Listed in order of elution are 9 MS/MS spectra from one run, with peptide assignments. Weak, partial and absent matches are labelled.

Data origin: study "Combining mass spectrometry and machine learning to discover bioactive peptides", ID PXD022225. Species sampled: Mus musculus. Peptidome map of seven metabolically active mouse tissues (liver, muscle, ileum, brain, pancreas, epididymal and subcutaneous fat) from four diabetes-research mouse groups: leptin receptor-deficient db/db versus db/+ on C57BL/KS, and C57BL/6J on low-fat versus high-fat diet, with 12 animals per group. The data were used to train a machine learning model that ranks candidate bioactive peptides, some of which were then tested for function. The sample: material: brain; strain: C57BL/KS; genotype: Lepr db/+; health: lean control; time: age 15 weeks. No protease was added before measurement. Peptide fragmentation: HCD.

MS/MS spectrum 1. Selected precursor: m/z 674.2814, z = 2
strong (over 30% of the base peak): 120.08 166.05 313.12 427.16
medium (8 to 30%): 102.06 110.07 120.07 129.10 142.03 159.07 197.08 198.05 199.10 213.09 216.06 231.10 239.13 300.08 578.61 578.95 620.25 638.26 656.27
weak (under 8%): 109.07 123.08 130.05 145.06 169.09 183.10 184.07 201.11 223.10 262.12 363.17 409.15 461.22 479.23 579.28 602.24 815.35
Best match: unknown

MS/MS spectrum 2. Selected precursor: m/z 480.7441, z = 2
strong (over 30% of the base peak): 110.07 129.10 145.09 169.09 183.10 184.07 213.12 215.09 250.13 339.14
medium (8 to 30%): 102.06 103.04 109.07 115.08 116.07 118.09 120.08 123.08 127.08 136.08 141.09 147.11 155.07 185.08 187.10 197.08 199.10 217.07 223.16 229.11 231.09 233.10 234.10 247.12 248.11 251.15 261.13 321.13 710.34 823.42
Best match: HLTGEFEK
ID confidence: about even, 60%
Assignments:
- immonium E, 102.06
- immonium H, 110.07
- immonium F, 120.08
- y1-H2O, 129.10
- y1, 147.11
- a2, 223.16
- b2, 251.15
- y6, 710.34
- y7, 823.42

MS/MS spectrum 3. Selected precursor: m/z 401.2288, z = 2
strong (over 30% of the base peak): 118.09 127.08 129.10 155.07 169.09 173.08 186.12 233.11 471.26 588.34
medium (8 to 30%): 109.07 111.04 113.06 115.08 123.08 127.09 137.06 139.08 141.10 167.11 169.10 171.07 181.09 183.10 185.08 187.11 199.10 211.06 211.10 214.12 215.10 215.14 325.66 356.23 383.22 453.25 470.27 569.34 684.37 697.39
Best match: NVKQVDV
ID confidence: about even, 60%
Assignments:
- y1, 118.09
- a2, 186.12
- b2, 214.12
- y2-H2O, 215.10
- y2, 233.11
- internal VKQ, 356.23
- b4-NH3, 453.25
- b4, 470.27
- internal KQVD, 471.26
- b5, 569.34
- y5, 588.34
- b6, 684.37

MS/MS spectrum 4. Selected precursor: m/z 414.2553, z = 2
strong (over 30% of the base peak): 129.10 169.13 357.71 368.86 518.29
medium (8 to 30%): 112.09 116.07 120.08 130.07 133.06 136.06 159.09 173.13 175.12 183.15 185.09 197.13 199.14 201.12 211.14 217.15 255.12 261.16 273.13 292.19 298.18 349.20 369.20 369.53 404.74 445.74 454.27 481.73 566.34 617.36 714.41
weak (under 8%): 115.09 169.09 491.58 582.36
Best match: IPVGSLKN
ID confidence: highly likely, 95%
Precursor error: +5.8 ppm
Assignments:
- y1, 133.06
- a2, 183.15
- b2, 211.14
- y2, 261.16
- y7-NH3^2, 349.20
- y7^2, 357.71
- b5, 454.27
- y5, 518.29
- internal PVGSLK, 582.36
- y6, 617.36
- y7, 714.41

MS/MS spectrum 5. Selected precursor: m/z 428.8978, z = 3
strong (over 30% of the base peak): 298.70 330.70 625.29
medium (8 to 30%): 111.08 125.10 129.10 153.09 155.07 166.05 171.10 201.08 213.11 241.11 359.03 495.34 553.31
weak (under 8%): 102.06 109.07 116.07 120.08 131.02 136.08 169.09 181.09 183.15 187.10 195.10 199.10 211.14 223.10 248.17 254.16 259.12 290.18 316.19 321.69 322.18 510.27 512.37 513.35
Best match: [Gln->pyro-Glu]-QLERDPRIKM[Oxidation]
ID confidence: more likely than not, 70%
Assignments:
- immonium E, 102.06
- y1, 166.05
- internal PR, 254.16
- y5-CH4SO^2, 298.70
- y5-NH3^2, 322.18
- y5^2, 330.70
- internal PRIK, 495.34
- b4, 510.27
- b5, 625.29

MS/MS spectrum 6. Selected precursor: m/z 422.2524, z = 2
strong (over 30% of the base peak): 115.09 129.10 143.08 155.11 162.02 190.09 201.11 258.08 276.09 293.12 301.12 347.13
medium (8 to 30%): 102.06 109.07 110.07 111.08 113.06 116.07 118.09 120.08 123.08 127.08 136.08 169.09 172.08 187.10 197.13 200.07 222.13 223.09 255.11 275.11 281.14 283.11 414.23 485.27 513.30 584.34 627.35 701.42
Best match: AAAGDKLVV
ID confidence: about even, 50%
Assignments:
- a2, 115.09
- y1, 118.09
- b2, 143.08
- b7, 627.35
- y7, 701.42

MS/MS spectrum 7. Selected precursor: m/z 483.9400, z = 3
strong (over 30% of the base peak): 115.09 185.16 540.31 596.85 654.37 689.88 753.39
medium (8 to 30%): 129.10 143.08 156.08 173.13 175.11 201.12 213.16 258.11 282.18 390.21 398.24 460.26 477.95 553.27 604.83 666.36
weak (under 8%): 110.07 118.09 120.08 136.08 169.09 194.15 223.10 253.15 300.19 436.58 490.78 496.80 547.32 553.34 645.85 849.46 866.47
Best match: AADLGLKRGYRMV
ID confidence: highly likely, 90%
Precursor error: +4.1 ppm
Assignments:
- a2, 115.09
- y1, 118.09
- immonium Y, 136.08
- b2, 143.08
- b3, 258.11
- y10^3, 398.24
- y11^3, 436.58
- y12^3, 460.26
- y9^2, 540.31
- y10^2, 596.85
- y11-NH3^2, 645.85
- y11^2, 654.37
- y12^2, 689.88

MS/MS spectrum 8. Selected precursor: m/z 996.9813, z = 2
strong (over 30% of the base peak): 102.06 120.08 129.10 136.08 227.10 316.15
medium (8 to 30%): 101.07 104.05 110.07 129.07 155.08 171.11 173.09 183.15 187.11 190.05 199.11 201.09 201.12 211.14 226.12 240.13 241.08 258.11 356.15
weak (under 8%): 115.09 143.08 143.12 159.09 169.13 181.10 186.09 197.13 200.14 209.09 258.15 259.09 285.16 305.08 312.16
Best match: unassigned

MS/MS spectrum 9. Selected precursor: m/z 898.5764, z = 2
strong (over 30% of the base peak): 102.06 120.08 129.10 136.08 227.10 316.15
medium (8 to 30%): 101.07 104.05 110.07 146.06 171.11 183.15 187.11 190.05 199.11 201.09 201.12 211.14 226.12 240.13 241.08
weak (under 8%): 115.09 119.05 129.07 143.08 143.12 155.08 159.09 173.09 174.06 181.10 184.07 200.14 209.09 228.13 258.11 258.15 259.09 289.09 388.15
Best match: none found